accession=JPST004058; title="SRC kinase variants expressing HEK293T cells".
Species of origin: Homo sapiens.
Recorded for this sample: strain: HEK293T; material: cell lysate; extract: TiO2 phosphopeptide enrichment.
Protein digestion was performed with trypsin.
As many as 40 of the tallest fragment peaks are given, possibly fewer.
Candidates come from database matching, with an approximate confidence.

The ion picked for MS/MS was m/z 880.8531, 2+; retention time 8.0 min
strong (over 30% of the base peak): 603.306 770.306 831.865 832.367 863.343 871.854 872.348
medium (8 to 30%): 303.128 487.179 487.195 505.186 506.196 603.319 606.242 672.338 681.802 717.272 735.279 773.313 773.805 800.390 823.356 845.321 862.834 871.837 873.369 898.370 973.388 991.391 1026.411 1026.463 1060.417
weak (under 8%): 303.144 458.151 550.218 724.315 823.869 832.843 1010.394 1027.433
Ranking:
- SQSSDTEQQS[+79.9663]PTSGGGK 0.98
Molecular formula: C64H106N21O35P
Precursor error: +1.1 ppm
Bond coverage: 8 of 16
From protein: Eukaryotic translation initiation factor 4B (EIF4B, P23588)
Location: 495-511
Measured neutral mass: 1759.692 Da
Residues the ladder does not order: S1-Q2, S4-D5, P11-K17
Peaks accounted for:
  303.13 b3
  487.18 b5-H2O
  505.19 b5
  603.31 y7
  606.24 b6
  672.34 y8-H3PO4
  717.27 b7-H2O
  724.32 y15-H3PO4++
  735.28 b7
  770.31 y8
  773.31 y15++
  800.39 y9-H3PO4
  831.87 precursor-H3PO4++
  832.37 precursor-H3PO4++ isotope
  845.32 b8-H2O
  863.34 b8
  871.85 precursor-H2O++
  872.35 precursor-NH3++
  898.37 y9
  973.39 b9-H2O
  991.39 b9
  1026.41 y10
  1060.42 b10-H3PO4